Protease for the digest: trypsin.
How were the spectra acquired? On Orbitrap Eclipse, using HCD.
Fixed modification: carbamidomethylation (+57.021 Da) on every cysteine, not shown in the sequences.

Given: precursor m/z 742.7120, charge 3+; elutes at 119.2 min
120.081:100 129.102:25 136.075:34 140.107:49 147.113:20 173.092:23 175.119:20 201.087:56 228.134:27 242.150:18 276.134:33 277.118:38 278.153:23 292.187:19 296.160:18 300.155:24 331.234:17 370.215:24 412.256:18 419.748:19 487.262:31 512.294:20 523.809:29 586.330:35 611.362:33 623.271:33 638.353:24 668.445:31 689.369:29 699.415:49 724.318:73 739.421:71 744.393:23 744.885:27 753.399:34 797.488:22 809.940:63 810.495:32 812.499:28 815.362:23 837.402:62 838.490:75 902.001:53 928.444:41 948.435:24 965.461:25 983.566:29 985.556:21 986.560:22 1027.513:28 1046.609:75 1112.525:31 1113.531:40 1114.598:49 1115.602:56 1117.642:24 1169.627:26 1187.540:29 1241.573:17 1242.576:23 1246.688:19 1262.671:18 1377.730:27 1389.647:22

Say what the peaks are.
147.113: y1+
278.153: y2+
623.271: y5+
724.318: y6+
837.402: y7+
965.461: y8+
1112.525: y9+
1241.573: y10+
512.294: b4+
611.362: b5+
739.421: b6+
370.215: b6++
838.490: b7+
419.748: b7++
985.556: b8+
1114.598: b9+
129.102: y1-H2O+
948.435: y8-NH3+
810.495: a7+
120.081: imm F
986.560: b8+ iso1
1113.531: y9+ iso1
1115.602: b9+ iso1
1242.576: y10+ iso1

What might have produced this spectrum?
* IRQNVQVFEFQLTSEEMK (prob. 99%)

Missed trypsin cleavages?
Missed cleavage count: 1; located after R2.

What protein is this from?
Aldo-keto reductase family 1 member C1 (AKR1C1, Q04828, Homo sapiens), residues 277 to 294 (other genes whose proteins hold it: 1).